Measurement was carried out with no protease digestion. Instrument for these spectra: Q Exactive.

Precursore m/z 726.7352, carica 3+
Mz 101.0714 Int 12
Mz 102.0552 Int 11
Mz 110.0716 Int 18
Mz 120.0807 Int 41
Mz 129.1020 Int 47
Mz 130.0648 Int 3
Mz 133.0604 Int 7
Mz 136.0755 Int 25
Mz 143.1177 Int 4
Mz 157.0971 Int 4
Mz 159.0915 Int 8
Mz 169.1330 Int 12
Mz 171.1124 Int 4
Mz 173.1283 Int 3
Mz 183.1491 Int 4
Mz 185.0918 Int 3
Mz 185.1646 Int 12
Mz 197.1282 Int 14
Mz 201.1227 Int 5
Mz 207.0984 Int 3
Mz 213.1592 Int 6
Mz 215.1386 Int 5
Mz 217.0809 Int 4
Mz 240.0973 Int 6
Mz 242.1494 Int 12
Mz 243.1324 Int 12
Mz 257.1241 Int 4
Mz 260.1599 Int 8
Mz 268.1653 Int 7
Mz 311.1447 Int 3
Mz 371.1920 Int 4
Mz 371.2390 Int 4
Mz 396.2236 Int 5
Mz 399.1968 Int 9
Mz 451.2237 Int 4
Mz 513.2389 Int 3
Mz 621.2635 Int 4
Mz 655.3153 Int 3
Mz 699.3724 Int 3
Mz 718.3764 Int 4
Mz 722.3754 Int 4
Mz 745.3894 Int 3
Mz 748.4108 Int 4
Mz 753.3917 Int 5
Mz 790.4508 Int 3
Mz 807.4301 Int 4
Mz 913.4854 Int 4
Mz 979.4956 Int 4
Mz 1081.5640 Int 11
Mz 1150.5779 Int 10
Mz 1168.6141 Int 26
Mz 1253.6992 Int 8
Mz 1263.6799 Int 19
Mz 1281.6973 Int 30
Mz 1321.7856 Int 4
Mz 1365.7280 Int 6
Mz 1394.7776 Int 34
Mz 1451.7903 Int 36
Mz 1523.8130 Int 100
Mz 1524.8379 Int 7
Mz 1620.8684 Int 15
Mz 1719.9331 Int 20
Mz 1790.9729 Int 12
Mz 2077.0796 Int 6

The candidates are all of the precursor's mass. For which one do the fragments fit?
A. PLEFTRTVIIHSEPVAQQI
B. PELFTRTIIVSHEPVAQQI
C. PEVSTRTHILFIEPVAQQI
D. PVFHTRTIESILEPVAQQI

D

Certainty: confident
Fragment ions: y2 at 260.1599 | b2 at 197.1282 | b9 at 1081.5640 | b10 at 1168.6141 | b11 at 1281.6973 | b12 at 1394.7776 | b13 at 1523.8130 | b14 at 1620.8684 | b15 at 1719.9331 | b16 at 1790.9729 | y2-18 at 242.1494 | y2-17 at 243.1324 | y3-17 at 371.1920 | b11-18 at 1263.6799 | a2 at 169.1330 | a11 at 1253.6992 | VA-28 internal at 143.1177 | VA internal at 171.1124 | SI-28 internal at 173.1283 | SI internal at 201.1227 | TI internal at 215.1386 | ES internal at 217.0809 | QQ internal at 257.1241 | PVA internal at 268.1653 | RTI internal at 371.2390 | PVAQ internal at 396.2236 | immonium Q at 101.0714 | immonium E at 102.0552 | immonium H at 110.0716 | immonium F at 120.0807